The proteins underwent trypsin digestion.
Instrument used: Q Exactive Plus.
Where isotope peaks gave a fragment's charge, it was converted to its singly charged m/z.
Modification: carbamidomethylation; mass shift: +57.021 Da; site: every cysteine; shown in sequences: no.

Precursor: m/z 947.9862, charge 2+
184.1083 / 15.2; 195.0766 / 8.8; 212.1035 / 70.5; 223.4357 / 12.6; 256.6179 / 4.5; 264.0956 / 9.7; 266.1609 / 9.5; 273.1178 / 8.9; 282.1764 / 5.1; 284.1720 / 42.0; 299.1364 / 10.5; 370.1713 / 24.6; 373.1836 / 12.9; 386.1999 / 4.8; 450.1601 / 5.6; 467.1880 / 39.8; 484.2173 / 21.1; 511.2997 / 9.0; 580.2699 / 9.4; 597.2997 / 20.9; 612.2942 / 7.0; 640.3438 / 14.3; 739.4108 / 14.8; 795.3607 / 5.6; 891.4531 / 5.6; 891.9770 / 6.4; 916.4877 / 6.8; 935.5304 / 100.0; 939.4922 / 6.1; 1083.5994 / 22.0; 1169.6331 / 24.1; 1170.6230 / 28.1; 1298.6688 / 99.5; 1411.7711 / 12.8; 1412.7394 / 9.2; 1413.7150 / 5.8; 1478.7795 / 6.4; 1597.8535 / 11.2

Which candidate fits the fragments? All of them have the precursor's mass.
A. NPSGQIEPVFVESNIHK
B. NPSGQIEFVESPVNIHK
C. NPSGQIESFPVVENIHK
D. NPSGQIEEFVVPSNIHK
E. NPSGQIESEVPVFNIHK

C

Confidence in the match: 0.99
Matched peaks:
| m/z | ion |
|---|---|
| 284.1720 | y2 |
| 511.2997 | y4 |
| 640.3438 | y5 |
| 739.4108 | y6 |
| 935.5304 | y8 |
| 1169.6331 | y10 |
| 1298.6688 | y11 |
| 1411.7711 | y12 |
| 212.1035 | b2 |
| 299.1364 | b3 |
| 484.2173 | b5 |
| 597.2997 | b6 |
| 266.1609 | y2-H2O |
| 195.0766 | b2-NH3 |
| 467.1880 | b5-NH3 |
| 580.2699 | b6-NH3 |
| 795.3607 | b8-H2O |
| 184.1083 | a2 |
| 273.1178 | internal-SGQ |
| 370.1713 | internal-PSGQ |